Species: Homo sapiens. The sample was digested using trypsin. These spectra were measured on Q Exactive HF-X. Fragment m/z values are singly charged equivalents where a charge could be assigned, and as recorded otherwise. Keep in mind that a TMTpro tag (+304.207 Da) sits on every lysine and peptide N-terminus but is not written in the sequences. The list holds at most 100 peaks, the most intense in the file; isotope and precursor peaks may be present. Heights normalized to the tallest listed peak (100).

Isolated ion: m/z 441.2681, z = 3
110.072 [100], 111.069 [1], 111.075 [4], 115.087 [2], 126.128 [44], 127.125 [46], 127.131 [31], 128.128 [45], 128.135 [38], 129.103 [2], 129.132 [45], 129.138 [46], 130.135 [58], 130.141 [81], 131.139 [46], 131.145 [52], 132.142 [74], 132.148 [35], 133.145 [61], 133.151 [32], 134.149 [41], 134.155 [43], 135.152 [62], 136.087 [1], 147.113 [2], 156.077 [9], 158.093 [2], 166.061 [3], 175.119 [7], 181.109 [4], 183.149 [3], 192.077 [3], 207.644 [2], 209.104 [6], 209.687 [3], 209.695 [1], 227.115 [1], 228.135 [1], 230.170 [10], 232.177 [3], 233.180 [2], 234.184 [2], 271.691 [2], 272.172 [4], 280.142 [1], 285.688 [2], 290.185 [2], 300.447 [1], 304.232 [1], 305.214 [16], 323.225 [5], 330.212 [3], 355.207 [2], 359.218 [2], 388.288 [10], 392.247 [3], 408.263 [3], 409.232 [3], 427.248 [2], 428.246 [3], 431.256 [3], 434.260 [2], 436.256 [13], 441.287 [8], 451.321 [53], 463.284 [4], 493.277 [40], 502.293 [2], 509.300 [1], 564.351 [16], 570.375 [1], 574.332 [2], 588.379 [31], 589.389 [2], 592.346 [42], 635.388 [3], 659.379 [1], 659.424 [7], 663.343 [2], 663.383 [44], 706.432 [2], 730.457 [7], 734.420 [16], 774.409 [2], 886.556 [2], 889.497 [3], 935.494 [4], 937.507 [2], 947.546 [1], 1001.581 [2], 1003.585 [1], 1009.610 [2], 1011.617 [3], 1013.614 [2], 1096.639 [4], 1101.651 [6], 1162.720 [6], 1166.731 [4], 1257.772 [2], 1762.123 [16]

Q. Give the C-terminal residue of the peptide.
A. Residue: lysine (K).

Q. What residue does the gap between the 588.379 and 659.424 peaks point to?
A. Subtraction gives 71.045, which matches the residue mass of alanine (A) (71.037).

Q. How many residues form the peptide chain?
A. Peptide length = 7 residues.

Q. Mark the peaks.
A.
y1: 451.321
y2: 588.379
y3: 659.424
y3^2+: 330.212
y4: 730.457
b1: 436.256
b2: 493.277
b3: 592.346
b4: 663.383
b5: 734.420
b3-H2O: 574.332
a1: 408.263
a3: 564.351
a4: 635.388
int AH-CO: 181.109
int AH: 209.104
int GVA: 228.135
int AAH: 280.142
imm H: 110.072
intact tag: 305.214
reporter ion: 126.128
reporter ion: 127.125
reporter ion: 127.131
reporter ion: 128.128
reporter ion: 128.135
reporter ion: 129.132
reporter ion: 129.138
reporter ion: 130.135
reporter ion: 130.141
reporter ion: 131.139
reporter ion: 131.145
reporter ion: 132.142
reporter ion: 132.148
reporter ion: 133.145
reporter ion: 133.151
reporter ion: 134.149
reporter ion: 134.155
reporter ion: 135.152
imm H isotope: 111.075

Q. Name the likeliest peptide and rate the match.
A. {"MGVAAHK": "99%"}

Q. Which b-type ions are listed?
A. b1, b2, b3, b4 and b5.

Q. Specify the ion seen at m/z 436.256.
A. The ion observed at m/z 436.256 is b1. It represents the first residue (M), charge 1+.

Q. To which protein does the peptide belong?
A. Protein S100-A8 (S100A8, P05109), residues 78 to 84.